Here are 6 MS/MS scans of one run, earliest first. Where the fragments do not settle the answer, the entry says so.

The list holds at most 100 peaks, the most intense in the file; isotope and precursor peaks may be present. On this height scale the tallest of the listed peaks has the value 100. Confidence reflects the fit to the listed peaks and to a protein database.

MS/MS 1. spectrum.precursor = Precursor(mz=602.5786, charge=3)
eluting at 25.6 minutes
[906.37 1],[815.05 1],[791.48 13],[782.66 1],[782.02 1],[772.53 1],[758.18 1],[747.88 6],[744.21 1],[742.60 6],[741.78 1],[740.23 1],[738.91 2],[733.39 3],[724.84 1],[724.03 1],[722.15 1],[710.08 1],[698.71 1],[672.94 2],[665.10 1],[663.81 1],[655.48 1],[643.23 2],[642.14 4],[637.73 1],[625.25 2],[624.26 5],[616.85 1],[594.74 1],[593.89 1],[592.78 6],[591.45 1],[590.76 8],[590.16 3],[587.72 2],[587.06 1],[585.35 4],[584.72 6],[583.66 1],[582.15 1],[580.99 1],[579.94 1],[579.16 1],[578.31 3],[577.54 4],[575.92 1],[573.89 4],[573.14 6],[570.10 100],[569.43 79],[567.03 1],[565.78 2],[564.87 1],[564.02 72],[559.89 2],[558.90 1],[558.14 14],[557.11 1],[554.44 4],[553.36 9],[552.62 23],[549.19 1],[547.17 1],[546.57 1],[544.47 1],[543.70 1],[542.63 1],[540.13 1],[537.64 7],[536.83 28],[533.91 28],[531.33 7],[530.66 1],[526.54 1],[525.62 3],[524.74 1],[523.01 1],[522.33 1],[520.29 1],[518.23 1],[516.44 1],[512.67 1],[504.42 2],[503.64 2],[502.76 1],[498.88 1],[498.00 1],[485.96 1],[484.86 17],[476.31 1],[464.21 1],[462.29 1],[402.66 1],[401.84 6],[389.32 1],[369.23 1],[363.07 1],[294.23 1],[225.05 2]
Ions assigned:
| m/z | ion |
|---|---|
| 401.84 | y7^2+ |
| 533.91 | y9^2+ +PS[+79.9663] |
| 577.54 | y10^2+ +S |
| 747.88 | y13^2+ +S[+79.9663]SS |
| 791.48 | y14^2+ +S |
| 225.05 | b2 +SH |
| 484.86 | y9-98^2+ |
| 742.60 | y14-98^2+ |
| 642.14 | b7-98 |
| 570.10 | prec-98^3+ |
| 643.23 | b7-98 iso1 |
Suggested sequence: SHSS[+79.9663]SSSPS[+79.9663]PSRVTSR (unlikely); or SHSSSSS[+79.9663]PS[+79.9663]PSRVTSR (unlikely); or SHSSS[+79.9663]SSPS[+79.9663]PSRVTSR (unlikely); or SHSSSS[+79.9663]SPS[+79.9663]PSRVTSR (unlikely)
Localization is not certain.
Protein match: Serine/arginine repetitive matrix protein 2 (Srrm2, Q8BTI8) | Protein's organism: Mus musculus

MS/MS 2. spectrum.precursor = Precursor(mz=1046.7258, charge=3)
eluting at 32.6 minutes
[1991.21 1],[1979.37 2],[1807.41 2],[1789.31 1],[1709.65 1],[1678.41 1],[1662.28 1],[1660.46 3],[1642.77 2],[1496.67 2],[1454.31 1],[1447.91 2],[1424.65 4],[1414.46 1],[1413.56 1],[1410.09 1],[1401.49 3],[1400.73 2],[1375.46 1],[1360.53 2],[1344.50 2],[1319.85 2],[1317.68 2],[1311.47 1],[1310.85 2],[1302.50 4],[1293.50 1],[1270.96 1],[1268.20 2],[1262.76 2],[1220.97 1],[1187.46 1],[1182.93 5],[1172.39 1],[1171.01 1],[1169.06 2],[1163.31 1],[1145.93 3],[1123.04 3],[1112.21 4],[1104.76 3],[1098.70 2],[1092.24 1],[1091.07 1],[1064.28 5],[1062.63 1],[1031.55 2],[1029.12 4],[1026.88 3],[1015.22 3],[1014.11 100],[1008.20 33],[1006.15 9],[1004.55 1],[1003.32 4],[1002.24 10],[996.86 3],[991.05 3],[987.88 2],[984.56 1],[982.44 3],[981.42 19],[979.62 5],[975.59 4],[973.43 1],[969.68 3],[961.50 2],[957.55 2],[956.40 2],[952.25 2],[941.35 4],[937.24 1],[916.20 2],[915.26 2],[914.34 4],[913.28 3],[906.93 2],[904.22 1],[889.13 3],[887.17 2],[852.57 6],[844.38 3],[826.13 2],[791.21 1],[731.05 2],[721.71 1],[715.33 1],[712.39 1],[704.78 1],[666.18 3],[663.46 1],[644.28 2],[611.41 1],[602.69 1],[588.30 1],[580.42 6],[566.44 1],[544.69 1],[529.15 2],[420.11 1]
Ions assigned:
| m/z | ion |
|---|---|
| 914.34 | y8 |
| 1807.41 | y15 |
| 1319.85 | y22^2+ |
| 580.42 | b10^2+ |
| 731.05 | b13^2+ +TAE |
| 1302.50 | b22^2+ |
| 1424.65 | b24^2+ +DE |
| 1660.46 | y14-18 |
| 941.35 | y17-98^2+ |
| 981.42 | y17-18^2+ |
| 1006.15 | b18-98^2+ |
| 1064.28 | b19-98^2+ |
| 1447.91 | b26-98^2+ |
| 1014.11 | prec-98^3+ |
| 915.26 | y8 iso1 |
Suggested sequence: ANEGKKETWDTAEEDS[+79.9663]GT[+79.9663]DSEYDESGK (likely); or ANEGKKETWDTAEEDS[+79.9663]GTDS[+79.9663]EYDESGK (unlikely)
Localization is not certain.
Protein match: Ubiquitin carboxyl-terminal hydrolase 47 (Usp47, Q8BY87) | Protein's organism: Mus musculus

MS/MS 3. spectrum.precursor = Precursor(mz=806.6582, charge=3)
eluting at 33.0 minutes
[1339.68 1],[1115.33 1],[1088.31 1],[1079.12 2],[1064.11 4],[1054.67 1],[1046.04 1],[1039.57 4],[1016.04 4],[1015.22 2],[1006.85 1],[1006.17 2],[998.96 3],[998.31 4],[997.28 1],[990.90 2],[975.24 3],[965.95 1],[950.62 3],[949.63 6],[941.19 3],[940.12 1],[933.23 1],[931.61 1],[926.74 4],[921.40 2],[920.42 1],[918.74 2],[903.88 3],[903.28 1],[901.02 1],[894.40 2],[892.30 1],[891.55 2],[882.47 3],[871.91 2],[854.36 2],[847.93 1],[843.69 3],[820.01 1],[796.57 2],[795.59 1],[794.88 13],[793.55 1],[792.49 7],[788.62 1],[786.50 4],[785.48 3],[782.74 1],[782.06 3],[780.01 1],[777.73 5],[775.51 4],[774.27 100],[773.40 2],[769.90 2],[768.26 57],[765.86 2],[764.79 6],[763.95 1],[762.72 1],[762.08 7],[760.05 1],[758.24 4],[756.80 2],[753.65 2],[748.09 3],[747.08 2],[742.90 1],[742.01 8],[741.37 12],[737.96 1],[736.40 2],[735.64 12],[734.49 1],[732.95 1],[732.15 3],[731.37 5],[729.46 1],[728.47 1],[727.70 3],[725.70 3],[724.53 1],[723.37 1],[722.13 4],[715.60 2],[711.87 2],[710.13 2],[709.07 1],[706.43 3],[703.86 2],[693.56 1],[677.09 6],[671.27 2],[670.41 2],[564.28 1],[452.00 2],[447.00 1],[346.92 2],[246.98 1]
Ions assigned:
| m/z | ion |
|---|---|
| 792.49 | y7 |
| 670.41 | y11^2+ |
| 785.48 | y13^2+ +DD |
| 998.31 | y17^2+ |
| 1064.11 | y18^2+ +M |
| 918.74 | b16^2+ |
| 1039.57 | b18^2+ +LQ |
| 949.63 | y17-98^2+ |
| 764.79 | b14-98^2+ |
| 774.27 | prec-98^3+ |
| 793.55 | y7 iso1 |
Suggested sequence: AGYMGS[+79.9663]SDDDHSRS[+79.9663]PLLQHGK (possible); or AGYMGSS[+79.9663]DDDHSRS[+79.9663]PLLQHGK (possible); or AGYMGS[+79.9663]SDDDHS[+79.9663]RSPLLQHGK (unlikely); or AGYMGSS[+79.9663]DDDHS[+79.9663]RSPLLQHGK (unlikely)
Localization is not certain.
Protein match: Tudor domain-containing protein 6 (Tdrd6, P61407) | Protein's organism: Mus musculus

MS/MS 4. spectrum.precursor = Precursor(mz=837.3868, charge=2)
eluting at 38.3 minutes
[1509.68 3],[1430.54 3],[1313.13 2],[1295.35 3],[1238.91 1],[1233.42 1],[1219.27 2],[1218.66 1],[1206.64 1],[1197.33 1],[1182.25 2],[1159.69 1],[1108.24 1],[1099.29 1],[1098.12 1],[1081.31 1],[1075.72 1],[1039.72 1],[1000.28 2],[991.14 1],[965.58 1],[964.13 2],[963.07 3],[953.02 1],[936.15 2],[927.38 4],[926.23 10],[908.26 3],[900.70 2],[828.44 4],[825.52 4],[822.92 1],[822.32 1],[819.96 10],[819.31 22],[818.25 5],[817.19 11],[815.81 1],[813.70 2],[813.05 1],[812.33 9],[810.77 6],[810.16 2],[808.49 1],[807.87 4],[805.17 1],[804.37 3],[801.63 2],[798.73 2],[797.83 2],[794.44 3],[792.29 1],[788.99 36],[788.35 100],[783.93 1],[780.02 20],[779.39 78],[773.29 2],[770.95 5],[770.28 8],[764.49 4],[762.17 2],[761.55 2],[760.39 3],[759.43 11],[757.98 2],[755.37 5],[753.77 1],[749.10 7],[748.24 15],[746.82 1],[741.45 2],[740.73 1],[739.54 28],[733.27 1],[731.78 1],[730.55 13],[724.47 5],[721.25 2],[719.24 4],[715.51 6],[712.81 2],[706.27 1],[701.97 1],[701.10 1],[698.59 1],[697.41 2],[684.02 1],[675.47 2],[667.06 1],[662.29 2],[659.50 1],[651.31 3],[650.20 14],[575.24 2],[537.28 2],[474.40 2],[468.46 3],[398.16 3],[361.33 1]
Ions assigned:
| m/z | ion |
|---|---|
| 474.40 | y4 |
| 575.24 | y5 +T |
| 759.43 | y7 +PS |
| 926.23 | y8 +S[+79.9663] |
| 1430.54 | y12 |
| 748.24 | b6 |
| 741.45 | y7-18 |
| 828.44 | y8-98 |
| 908.26 | y8-18 |
| 537.28 | b5-98 |
| 650.20 | b6-98 |
| 817.19 | b7-98 |
| 1295.35 | b11-18 |
| 1509.68 | b13-18 |
| 788.35 | prec-98^2+ |
| 651.31 | b6-98 iso1 |
| 749.10 | b6 iso1 |
| 760.39 | y7 iso1 |
| 818.25 | b7-98 iso1 |
| 927.38 | y8 iso1 |
Suggested sequence: SRHSS[+79.9663]IS[+79.9663]PSTLTLK (likely); or S[+79.9663]RHSSIS[+79.9663]PSTLTLK (unlikely); or SRHS[+79.9663]SIS[+79.9663]PSTLTLK (unlikely)
Localization is not certain.
Protein match: Cyclin-dependent kinase 13 (Cdk13, Q69ZA1) | Protein's organism: Mus musculus

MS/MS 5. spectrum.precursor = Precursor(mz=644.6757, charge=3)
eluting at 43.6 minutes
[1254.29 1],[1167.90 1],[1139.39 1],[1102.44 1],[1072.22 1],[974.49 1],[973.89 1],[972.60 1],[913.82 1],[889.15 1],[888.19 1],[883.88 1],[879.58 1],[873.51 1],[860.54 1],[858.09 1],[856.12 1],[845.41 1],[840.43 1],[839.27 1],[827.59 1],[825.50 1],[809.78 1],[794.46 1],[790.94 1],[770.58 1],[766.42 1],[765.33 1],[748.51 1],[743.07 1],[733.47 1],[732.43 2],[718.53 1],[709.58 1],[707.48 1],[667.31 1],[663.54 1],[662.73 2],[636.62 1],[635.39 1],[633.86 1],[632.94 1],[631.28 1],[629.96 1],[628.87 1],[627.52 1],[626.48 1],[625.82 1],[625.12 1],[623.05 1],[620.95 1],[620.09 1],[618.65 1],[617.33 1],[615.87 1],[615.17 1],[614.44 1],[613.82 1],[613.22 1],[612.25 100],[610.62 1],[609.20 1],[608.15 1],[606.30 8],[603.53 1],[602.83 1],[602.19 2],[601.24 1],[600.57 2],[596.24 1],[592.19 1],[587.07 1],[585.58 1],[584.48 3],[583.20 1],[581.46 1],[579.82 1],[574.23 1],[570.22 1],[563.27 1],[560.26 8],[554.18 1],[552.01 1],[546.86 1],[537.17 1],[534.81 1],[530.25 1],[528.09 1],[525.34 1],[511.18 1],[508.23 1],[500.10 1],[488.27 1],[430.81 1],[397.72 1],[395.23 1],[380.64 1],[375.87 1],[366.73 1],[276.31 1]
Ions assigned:
| m/z | ion |
|---|---|
| 584.48 | y10^2+ |
| 662.73 | y11^2+ +R |
| 560.26 | y14^3+ +PQE |
| 600.57 | b11-98^2+ |
| 612.25 | prec-98^3+ |
Suggested sequence: SS[+79.9663]PQERPPLKPFVLTR (possible); or S[+79.9663]SPQERPPLKPFVLTR (unlikely)
Localization is not certain.

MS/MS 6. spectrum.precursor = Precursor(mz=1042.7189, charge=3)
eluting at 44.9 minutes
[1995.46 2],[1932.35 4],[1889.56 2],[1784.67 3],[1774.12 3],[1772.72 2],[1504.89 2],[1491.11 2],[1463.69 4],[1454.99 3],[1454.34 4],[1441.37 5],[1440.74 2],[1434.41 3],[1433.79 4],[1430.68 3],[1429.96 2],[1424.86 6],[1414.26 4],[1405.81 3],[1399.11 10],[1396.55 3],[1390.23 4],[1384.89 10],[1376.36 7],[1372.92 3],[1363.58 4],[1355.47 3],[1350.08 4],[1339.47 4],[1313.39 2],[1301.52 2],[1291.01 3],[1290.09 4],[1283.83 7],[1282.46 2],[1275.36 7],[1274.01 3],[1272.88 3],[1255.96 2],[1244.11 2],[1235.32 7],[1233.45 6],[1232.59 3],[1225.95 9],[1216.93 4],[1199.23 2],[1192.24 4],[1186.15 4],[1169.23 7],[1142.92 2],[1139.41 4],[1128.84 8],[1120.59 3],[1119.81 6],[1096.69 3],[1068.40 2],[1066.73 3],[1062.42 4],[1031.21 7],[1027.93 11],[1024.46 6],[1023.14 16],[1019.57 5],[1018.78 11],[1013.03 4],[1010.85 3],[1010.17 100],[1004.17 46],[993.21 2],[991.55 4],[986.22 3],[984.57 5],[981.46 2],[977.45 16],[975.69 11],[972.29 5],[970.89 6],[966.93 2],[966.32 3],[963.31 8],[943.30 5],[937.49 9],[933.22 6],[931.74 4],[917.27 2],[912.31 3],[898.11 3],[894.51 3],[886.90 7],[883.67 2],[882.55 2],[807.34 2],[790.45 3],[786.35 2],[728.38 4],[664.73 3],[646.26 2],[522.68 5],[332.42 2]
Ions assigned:
| m/z | ion |
|---|---|
| 646.26 | y6 |
| 882.55 | y8 +HV |
| 981.46 | y9 +V |
| 1096.69 | y10 +D |
| 1772.72 | y16 |
| 886.90 | y16^2+ |
| 1027.93 | y18^2+ +S[+79.9663]D |
| 1225.95 | y21^2+ +DS[+79.9663]D |
| 1399.11 | y24^2+ +TED |
| 1463.69 | y25^2+ +E |
| 790.45 | b7 |
| 1441.37 | b12 |
| 1018.78 | y18-18^2+ |
| 1350.08 | y24-98^2+ |
| 977.45 | y26-98^3+ |
| 966.93 | b17-98^2+ |
| 1024.46 | b18-98^2+ |
| 1192.24 | b21-98^2+ |
| 1384.89 | b25-98^2+ |
| 1004.17 | y26-18^3+ or y26-17^3+ |
| 1010.17 | prec-98^3+ |
Suggested sequence: VTETEDDS[+79.9663]DS[+79.9663]DSDDDEDDVHVTIGDIK (likely); or VTETEDDS[+79.9663]DSDS[+79.9663]DDDEDDVHVTIGDIK (unlikely); or VTET[+79.9663]EDDSDS[+79.9663]DSDDDEDDVHVTIGDIK (unlikely)
Localization is not certain.
Protein match: Pre-mRNA 3'-end-processing factor FIP1 (Fip1l1, Q9D824) | Protein's organism: Mus musculus

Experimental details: Derived from Mus musculus. The sample: run type: fraction series; material: testis; extract: phosphopeptides, SCX-IMAC enrichment; fraction: 12. The sample was digested using trypsin. The peptide ions were fragmented by CID; the mass spectrometer was LTQ Orbitrap. Low-resolution MS/MS; allow 0.5 m/z on fragment masses.